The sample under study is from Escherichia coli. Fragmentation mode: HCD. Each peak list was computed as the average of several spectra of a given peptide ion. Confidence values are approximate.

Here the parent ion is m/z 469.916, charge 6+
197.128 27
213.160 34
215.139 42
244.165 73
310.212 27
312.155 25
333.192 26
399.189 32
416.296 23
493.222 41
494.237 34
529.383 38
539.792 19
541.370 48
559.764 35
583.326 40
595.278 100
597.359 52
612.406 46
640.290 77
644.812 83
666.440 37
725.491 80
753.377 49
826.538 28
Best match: MAHQHDRLEAVIFTPTDWHLLRK 90%
Modified residues: none | Matched intensity: 32% | Bonds covered: 7 of 22 | From protein: Universal stress protein E (uspE, P0AAC0) | Protein's organism: Escherichia coli
What each peak is:
- y3, 416.296
- y4, 529.383
- y5, 666.440
- y9²⁺, 583.326
- b9²⁺, 559.764
- b10²⁺, 595.278
- b11²⁺, 644.812